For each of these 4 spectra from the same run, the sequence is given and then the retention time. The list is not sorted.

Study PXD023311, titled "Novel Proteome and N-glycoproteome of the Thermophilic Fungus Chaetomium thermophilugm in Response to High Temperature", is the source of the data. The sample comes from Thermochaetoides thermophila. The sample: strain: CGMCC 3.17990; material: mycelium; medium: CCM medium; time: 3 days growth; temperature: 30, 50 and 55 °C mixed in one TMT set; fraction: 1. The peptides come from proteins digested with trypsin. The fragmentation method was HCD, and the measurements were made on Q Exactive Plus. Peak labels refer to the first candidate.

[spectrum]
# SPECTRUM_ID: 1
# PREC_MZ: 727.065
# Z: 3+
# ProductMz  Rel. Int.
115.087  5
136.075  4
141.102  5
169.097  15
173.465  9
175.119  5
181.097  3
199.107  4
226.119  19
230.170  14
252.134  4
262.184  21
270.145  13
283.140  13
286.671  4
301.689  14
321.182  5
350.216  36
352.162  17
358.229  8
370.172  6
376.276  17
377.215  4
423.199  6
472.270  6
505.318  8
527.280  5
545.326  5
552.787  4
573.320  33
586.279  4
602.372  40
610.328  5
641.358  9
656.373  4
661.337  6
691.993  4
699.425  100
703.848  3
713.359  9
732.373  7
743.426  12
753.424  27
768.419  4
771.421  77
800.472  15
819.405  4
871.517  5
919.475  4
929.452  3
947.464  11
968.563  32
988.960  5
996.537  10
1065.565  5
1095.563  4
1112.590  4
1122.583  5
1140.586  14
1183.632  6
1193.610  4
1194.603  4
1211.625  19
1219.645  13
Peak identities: 141.102 is internal AP-CO, 169.097 is internal AP, 181.097 is internal TP-H2O, 199.107 is internal TP, 226.119 is internal PQ, 230.170 is whole tag, 252.134 is internal PAT-H2O, 270.145 is internal PAT, 283.140 is internal PQG, 301.689 is y3(2+), 350.216 is y4(2+), 358.229 is b1, 370.172 is internal PQGS, 376.276 is y1, 472.270 is b2, 505.318 is y2, 545.326 is a3, 573.320 is b3, 602.372 is y3, 699.425 is y4, 743.426 is a5, 771.421 is b5, 800.472 is y5, 871.517 is y6, 968.563 is y7, 996.537 is b7, 1112.590 is a9, 1122.583 is b9-H2O, 1140.586 is b9, 1183.632 is a10, 1193.610 is b10-H2O, 1194.603 is b10-NH3, 1211.625 is b10
Candidate sequences:
1) (tmt)-QNTPTPQGSAPATPPEK(tmt), probability 0.99
Recorded at 16.8 min

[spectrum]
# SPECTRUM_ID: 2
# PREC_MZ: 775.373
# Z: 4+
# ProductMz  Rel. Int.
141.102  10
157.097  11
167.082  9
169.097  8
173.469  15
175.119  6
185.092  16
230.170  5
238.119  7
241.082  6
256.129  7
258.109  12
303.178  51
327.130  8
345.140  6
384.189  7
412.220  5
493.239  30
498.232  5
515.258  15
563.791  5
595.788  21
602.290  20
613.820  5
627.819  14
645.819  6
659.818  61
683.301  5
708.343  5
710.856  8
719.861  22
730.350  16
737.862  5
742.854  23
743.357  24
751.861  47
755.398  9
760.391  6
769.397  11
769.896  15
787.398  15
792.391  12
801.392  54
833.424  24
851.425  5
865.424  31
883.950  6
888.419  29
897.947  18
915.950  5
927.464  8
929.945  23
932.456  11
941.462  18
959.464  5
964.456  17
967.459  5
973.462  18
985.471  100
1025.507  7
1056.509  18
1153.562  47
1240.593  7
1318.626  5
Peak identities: 141.102 is internal PA-CO, 157.097 is internal PS-CO, 167.082 is internal PS-H2O, 169.097 is internal PA, 175.119 is y1, 185.092 is internal PS, 230.170 is whole tag, 238.119 is internal SPA-H2O, 256.129 is internal SPA, 258.109 is internal EQ, 303.178 is y2, 327.130 is internal SEQ-H2O, 345.140 is internal SEQ, 384.189 is internal PSAQ, 412.220 is internal QPSV, 493.239 is y9(2+), 498.232 is y4-NH3, 515.258 is y4, 595.788 is b8(2+), 602.290 is y5, 659.818 is b9(2+), 708.343 is b10(2+), 730.350 is y6, 742.854 is b11-H2O(2+), 743.357 is b11-H2O(2+) 13C, 751.861 is b11(2+), 792.391 is b12-H2O(2+), 801.392 is y7, 865.424 is b13(2+), 888.419 is y8, 929.945 is b14(2+), 964.456 is b15-H2O(2+), 967.459 is y9-H2O, 973.462 is b15(2+), 985.471 is y9, 1056.509 is y10, 1153.562 is y11, 1240.593 is y12, 1318.626 is b9
Candidate sequences:
1) (tmt)-M(ox)QSRPESEQPSVQESPAPSAQSPDQR, probability 0.99
Recorded at 13.3 min

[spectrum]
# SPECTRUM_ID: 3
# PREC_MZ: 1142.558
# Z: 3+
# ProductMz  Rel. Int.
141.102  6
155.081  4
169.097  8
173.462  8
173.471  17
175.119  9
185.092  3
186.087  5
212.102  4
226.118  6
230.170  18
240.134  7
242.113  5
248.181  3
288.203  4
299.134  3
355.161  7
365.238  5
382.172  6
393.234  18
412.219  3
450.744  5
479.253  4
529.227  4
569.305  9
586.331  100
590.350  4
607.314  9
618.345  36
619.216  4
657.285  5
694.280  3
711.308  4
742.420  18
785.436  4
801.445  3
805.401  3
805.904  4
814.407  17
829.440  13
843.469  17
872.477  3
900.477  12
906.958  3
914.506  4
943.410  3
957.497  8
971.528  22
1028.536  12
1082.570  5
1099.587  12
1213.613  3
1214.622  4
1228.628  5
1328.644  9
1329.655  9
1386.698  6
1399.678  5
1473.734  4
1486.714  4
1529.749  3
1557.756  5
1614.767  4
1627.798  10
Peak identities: 155.081 is internal GP, 175.119 is y1, 185.092 is internal PS, 186.087 is internal NA, 212.102 is internal PN, 226.118 is internal PQ, 230.170 is whole tag, 242.113 is internal GPS, 288.203 is y2, 299.134 is internal PSN, 365.238 is a1, 393.234 is b1, 412.219 is internal PSNL, 529.227 is internal PGSGTE, 569.305 is y5-NH3, 586.331 is y5, 590.350 is a3, 618.345 is b3, 742.420 is y7, 801.445 is a5, 805.401 is y17-H2O(2+), 805.904 is y17-H2O(2+) 13C, 814.407 is y17(2+), 829.440 is b5, 843.469 is y8, 872.477 is a6, 900.477 is b6, 914.506 is y9, 957.497 is b7, 971.528 is y10, 1028.536 is b8, 1099.587 is y11, 1213.613 is b10, 1214.622 is b10 13C, 1228.628 is y12, 1328.644 is b11, 1329.655 is b11 13C, 1386.698 is y14, 1399.678 is b12, 1473.734 is y15, 1486.714 is b13, 1529.749 is a14, 1557.756 is b14, 1614.767 is b15, 1627.798 is y17
Candidate sequences:
1) (tmt)-YPQPNAGANADASAGPSPGSGTEQGATGVPSNLR, probability 0.99
Recorded at 22.2 min

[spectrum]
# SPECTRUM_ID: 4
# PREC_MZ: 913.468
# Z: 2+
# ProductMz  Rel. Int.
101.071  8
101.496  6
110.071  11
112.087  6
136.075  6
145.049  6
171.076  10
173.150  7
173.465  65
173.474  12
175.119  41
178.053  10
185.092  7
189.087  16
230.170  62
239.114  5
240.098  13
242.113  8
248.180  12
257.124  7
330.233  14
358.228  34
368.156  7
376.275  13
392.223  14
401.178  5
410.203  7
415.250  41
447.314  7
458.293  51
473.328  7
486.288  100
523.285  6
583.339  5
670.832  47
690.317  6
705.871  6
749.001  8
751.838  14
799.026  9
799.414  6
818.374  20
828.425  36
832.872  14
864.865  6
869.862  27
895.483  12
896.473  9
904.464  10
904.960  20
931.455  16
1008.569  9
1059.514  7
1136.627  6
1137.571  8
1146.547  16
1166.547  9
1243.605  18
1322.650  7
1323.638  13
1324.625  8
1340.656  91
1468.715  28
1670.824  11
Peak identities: 101.071 is imm. Q, 112.087 is imm. R-NH3, 175.119 is y1, 185.092 is internal PS, 230.170 is whole tag, 257.124 is internal NAA, 330.233 is a1, 358.228 is b1, 401.178 is y4-NH3, 410.203 is internal PPSQ, 415.250 is b2, 458.293 is a3, 486.288 is b3, 523.285 is internal PPSQL, 583.339 is b4, 670.832 is y14(2+), 690.317 is y7, 818.374 is y9, 895.483 is b7, 904.464 is precursor-H2O(2+), 904.960 is precursor-NH3(2+), 931.455 is y10, 1008.569 is b8, 1059.514 is y11, 1136.627 is b10, 1146.547 is y12, 1243.605 is y13, 1322.650 is y14-H2O, 1323.638 is y14-NH3, 1340.656 is y14, 1468.715 is y16
Candidate sequences:
1) (tmt)-QGAPPSQLGASNAAGDR, probability 0.99
Recorded at 15.2 min